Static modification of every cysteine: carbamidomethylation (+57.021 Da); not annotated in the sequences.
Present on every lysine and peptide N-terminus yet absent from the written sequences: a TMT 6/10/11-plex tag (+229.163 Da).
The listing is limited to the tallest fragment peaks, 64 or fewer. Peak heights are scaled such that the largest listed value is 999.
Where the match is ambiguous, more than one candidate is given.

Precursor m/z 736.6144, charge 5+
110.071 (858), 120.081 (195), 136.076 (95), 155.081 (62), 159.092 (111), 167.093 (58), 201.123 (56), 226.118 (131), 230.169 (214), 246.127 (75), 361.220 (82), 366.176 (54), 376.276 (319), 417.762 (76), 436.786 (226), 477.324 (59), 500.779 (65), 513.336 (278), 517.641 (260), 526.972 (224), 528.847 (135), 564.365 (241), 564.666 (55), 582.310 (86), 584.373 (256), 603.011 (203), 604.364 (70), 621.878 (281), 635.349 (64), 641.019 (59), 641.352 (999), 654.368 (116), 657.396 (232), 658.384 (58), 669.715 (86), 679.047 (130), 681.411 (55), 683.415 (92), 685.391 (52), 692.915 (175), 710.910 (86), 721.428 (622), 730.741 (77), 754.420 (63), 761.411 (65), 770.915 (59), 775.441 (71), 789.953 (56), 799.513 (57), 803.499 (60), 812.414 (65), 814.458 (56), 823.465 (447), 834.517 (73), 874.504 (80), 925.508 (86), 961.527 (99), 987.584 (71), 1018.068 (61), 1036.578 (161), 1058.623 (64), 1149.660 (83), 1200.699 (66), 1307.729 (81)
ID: KVADALANAAGHLDDLPGALSALSDLHAHK
Posterior probability: 0.90
Runners-up: n/a
Bonds covered: 14 of 29 | Measured neutral mass: 3678.036 Da | Residues whose order the peaks leave open: K1-D4, A5-L6, N8-D15, P17-A19, S21-A22, S24-D25
Ions assigned: 110.071 Imm-H, 155.081 int PG, 201.123 int LS, 226.118 int PGA, 230.169 whole tag, 361.220 y4(2+), 366.176 int HLD, 376.276 y1, 417.762 y5(2+), 436.786 b4(2+), 513.336 y2, 528.847 b6(2+), 564.365 b7(2+), 584.373 y3, 641.019 b15(3+), 654.368 y10(2+), 683.415 b10-18(2+), 710.910 y11(2+), 721.428 y4, 814.458 y14-18(2+), 823.465 y14(2+), 834.517 y5, 1036.578 y7, 1149.660 y8, 1307.729 y10

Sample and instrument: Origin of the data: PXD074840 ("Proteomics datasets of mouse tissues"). The sample originates from Mus musculus. Sample conditions: strain: C57BL/6N; sex: male and female mixed in TMT set. Protease used: trypsin. Which instrument and fragmentation? Orbitrap Exploris 240 and HCD.